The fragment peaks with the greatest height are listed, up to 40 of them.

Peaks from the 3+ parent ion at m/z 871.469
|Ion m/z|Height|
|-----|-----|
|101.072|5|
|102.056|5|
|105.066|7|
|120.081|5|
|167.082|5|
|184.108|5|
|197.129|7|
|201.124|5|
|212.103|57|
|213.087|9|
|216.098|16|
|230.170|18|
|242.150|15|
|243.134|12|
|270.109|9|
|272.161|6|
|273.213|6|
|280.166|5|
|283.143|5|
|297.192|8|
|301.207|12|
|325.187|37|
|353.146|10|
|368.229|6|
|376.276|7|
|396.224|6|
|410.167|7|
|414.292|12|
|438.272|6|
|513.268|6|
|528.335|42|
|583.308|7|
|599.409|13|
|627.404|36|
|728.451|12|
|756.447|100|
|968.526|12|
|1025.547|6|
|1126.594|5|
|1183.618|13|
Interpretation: [TMT6plex]-ALNVEPDGTGLTC[Carbamidomethyl]SLAPNILSQL
How sure: 0.90
Monoisotopic mass: 2611.3730 Da
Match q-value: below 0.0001
Protein: Peroxiredoxin-5, mitochondrial (Prdx5, P99029)
Species: Mus musculus
Order taken from the database: P6-D7, L11-L23
Fragment matches: imm Q 101.072, imm E 102.056, internal-PN-CO 184.108, internal-SL 201.124, internal-PN 212.103, internal-PD 213.087, internal-SQ 216.098, cleaved tag 230.170, y(2)-H2O+ 242.150, y(2)-NH3+ 243.134, internal-PDG 270.109, internal-TGL 272.161, a(1)+ 273.213, internal-APN 283.143, b(1)+ 301.207, internal-PNI 325.187, internal-LAPN 396.224, b(2)+ 414.292, internal-PNIL 438.272, b(3)+ 528.335, a(4)+ 599.409, b(4)+ 627.404, a(5)+ 728.451, b(5)+ 756.447, b(7)+ 968.526, b(8)+ 1025.547, b(9)+ 1126.594, b(10)+ 1183.618

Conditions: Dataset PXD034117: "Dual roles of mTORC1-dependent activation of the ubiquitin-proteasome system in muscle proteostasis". Sample organism: Mus musculus. Gastrocnemius or tibialis anterior lysed in SDC, trypsin digested, TMT 10-plex labeled, high-pH fractionated into 12 fractions; nanoLC (EASY-nLC 1000, C18, 90 min gradient) on Q Exactive HF, HCD. Sample conditions: material: skeletal muscle. Enzyme used for proteolysis: trypsin. Spectra from Q Exactive HF.